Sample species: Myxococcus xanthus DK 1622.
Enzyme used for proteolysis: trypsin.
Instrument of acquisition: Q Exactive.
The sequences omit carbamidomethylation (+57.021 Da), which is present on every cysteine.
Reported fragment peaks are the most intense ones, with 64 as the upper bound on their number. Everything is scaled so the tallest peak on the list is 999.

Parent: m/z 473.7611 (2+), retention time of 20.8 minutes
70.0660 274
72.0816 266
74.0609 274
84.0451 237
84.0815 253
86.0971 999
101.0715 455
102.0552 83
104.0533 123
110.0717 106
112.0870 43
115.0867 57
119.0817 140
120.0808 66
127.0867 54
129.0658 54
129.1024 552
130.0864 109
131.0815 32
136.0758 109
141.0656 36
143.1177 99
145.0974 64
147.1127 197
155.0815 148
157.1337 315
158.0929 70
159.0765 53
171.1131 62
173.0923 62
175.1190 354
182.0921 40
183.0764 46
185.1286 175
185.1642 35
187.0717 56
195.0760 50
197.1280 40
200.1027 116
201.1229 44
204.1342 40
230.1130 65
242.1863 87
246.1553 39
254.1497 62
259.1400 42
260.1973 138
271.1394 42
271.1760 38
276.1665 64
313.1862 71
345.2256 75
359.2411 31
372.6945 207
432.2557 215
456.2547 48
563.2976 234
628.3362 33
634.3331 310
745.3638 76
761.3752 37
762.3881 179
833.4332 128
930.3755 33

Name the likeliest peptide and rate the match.
  LAQAMGVTR - very high

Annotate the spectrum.
72.08 imm. V, 74.06 imm. T, 84.05 imm. Q-NH3, 86.10 imm. L/I, 101.07 imm. Q, 104.05 imm. M, 112.09 imm. R-NH3, 157.13 a2, 158.09 y1-NH3, 175.12 y1, 185.13 b2, 200.10 int AQ, 201.12 int VT, 259.14 y2-NH3, 271.14 int AQA, 276.17 y2, 313.19 b3, 372.69 y7-H2O++, 432.26 y4, 563.30 y5, 634.33 y6, 745.36 y7-NH3, 762.39 y7, 833.43 y8